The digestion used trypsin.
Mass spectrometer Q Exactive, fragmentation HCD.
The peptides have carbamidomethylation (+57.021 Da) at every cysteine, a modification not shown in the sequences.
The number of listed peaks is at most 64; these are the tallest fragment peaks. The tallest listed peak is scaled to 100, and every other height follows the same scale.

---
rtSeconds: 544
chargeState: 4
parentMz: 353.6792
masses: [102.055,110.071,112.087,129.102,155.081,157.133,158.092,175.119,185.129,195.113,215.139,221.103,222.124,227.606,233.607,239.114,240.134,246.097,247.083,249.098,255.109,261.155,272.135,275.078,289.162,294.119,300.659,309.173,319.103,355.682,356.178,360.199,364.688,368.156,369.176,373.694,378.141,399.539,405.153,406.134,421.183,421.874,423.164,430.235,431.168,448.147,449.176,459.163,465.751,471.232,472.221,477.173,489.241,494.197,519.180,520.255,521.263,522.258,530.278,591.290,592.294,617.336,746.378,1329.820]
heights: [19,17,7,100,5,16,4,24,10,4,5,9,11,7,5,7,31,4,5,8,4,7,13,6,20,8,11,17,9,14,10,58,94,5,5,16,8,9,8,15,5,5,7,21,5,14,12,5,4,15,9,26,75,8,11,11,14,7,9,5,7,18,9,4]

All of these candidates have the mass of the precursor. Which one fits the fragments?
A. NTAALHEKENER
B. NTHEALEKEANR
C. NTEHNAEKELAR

Selected: B, NTHEALEKEANR. The counts of b and y ions that match are 4 for A, 12 for B and 3 for C.

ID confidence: almost certain
Fragment ions: 102.055 = immonium E, 110.071 = immonium H, 112.087 = immonium R-17, 157.133 = int AL-28, 158.092 = y1-17, 175.119 = y1, 185.129 = int AL, 221.103 = int TH-18, 239.114 = int TH, 272.135 = y2-17, 289.162 = y2, 300.659 = y5-17^2, 309.173 = y5^2, 360.199 = y3, 364.688 = y6-18^2, 368.156 = int THE, 373.694 = y6^2, 399.539 = y10^3, 430.235 = y7^2, 465.751 = y8^2, 471.232 = y4-18, 489.241 = y4, 530.278 = y9^2, 617.336 = y5, 746.378 = y6